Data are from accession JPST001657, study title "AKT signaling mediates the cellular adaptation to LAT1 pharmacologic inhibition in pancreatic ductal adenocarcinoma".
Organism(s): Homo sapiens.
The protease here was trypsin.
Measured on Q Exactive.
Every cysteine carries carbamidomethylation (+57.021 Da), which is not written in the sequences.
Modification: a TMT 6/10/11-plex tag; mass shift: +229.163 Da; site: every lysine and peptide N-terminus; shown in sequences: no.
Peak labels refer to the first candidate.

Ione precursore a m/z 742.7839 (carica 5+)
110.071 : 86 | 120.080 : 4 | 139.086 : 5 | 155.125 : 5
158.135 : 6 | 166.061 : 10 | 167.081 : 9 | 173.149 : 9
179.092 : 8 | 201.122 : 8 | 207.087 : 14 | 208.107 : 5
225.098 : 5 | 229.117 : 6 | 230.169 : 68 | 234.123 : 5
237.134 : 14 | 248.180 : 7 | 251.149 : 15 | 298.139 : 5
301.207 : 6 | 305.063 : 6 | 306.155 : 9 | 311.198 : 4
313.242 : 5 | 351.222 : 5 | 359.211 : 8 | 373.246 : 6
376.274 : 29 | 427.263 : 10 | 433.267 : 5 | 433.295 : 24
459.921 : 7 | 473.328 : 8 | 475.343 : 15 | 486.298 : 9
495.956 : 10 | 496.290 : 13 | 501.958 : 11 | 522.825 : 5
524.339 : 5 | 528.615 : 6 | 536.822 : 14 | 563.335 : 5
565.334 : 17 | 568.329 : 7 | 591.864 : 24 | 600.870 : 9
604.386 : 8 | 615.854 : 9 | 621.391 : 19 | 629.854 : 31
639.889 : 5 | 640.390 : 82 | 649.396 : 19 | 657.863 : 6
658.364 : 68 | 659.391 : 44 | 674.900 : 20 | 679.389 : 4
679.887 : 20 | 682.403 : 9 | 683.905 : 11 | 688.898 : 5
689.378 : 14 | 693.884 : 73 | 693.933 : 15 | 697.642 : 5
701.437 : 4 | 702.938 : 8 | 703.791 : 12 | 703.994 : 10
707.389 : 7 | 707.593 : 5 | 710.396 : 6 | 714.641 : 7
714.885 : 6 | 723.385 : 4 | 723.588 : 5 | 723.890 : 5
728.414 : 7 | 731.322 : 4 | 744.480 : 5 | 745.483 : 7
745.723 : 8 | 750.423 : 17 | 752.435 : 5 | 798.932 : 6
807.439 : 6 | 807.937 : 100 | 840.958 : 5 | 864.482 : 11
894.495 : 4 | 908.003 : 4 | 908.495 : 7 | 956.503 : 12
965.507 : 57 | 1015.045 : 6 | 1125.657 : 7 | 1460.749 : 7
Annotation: 376.27 -> y1 +K, 433.30 -> y2 +G, 659.39 -> y4 +PE, 689.38 -> y8^2, 459.92 -> y8^3, 359.21 -> b1 +E, 486.30 -> b5^2, 536.82 -> b6^2 +T, 565.33 -> b7^2 +G, 629.85 -> b8^2 +E, 658.36 -> b9^2 +G, 693.88 -> b10^2 +A, 750.42 -> b11^2 +L, 807.94 -> b12^2 +D, 864.48 -> b13^2 +L, 908.00 -> b14^2 +S, 965.51 -> b15^2 +D, 1015.05 -> b16^2 +V, 728.41 -> y5-98, 591.86 -> y7-98^2, 640.39 -> y8-98^2, 723.89 -> y9-98^2, 427.26 -> b4-17^2, 798.93 -> b12-18^2, 956.50 -> b15-18^2, 201.12 -> internal LS, 229.12 -> internal LD, 237.13 -> internal VH, 305.06 -> internal HS[Phospho], 110.07 -> imm(H), 230.17 -> whole tag
ID: EKGPTTGEGALDLSDVHS[Phospho]PPKS[Phospho]PEGK (prob. 85%); else EKGPTTGEGALDLS[Phospho]DVHSPPKS[Phospho]PEGK (prob. 15%)
The doubt is over which residue is modified.
Mods: phosphorylation on S18 and phosphorylation on S22
Elemental formula: C144[13C]16H263N35[15N]4O56P2
Calculated mass: 3708.8824 Da
Precursor error: +0.2 ppm
Bonds covered: 17 of 25
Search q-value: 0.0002
Protein: Centrosomal protein 43 (CEP43, O95684)
Residues whose order the peaks leave open: K2-T5, H17-S18, P19-S22, P23-E24